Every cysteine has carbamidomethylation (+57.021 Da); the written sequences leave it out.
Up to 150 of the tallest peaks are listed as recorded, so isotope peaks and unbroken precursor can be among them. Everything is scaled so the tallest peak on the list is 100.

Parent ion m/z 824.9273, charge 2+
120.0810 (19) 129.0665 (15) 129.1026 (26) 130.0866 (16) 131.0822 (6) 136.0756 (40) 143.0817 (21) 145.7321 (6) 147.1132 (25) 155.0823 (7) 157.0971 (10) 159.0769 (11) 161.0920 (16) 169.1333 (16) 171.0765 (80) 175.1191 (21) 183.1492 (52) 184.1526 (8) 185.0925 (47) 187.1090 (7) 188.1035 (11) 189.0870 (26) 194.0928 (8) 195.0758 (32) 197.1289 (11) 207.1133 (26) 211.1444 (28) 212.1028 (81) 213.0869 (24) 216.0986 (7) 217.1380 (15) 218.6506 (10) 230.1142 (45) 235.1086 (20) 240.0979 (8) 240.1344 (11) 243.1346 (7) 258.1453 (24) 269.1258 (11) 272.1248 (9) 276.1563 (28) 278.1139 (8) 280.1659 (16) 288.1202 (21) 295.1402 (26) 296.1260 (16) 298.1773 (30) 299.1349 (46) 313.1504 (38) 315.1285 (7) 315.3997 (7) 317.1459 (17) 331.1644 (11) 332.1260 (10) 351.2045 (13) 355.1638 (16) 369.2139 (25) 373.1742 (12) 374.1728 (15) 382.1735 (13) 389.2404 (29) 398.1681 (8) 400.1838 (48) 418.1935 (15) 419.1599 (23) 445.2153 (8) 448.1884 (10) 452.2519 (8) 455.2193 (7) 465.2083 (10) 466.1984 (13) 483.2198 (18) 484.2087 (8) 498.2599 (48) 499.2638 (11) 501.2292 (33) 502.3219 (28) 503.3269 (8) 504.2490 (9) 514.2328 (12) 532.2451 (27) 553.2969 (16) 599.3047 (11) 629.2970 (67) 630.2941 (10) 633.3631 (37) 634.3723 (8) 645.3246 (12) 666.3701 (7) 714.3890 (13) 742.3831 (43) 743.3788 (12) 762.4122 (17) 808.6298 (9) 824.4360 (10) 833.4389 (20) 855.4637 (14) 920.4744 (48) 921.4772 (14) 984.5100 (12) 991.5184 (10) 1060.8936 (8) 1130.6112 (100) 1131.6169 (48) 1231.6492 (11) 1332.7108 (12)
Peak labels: y10 at 1130.6112; b2-H2O at 171.0765; int(PISAEM) at 629.2970; b4-H2O at 400.1838; y8 at 920.4744; int(PISAE) at 498.2599; y10 13C at 1131.6169; b3-H2O at 299.1349; y5 at 633.3631; b5-H2O at 501.2292; int(PIS) at 298.1773; y3 at 389.2404; y2 at 276.1563; y4 at 502.3219; y1-H2O at 129.1026; b2 at 189.0870; y1 at 147.1132; int(PISA) at 369.2139; y2-H2O at 258.1453; int(SAEM) at 419.1599; int(SAE) at 288.1202; y7 at 833.4389; b3 at 317.1459; y6 at 762.4122; y1-NH3 at 130.0866; a2 at 161.0920; int(PIS-H2O) at 280.1659; int(EML) at 374.1728; b4 at 418.1935; y8 13C at 921.4772; y12 at 1332.7108; y11 at 1231.6492; int(PISAE) 13C at 499.2638; int(AEM) at 332.1260; int(AEML) at 445.2153; y5 13C at 634.3723; y4 13C at 503.3269
Best match: STQTTPISAEMLLEK
Match probability: 99%
Other contenders: none found
Modifications: none
Precursor mass error: +0.7 ppm
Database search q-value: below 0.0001
Stretches of unproven order: S1-T2, P6-I7

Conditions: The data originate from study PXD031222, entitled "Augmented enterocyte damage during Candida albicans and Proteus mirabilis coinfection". Species listed for the study: Candida albicans and Proteus mirabilis HI4320. Sample conditions: strain: HI4320; medium: KBM cell culture medium; treatment: none (unconditioned medium); time: 5 h. Digestion: trypsin. Mass spectrometer: Q Exactive HF.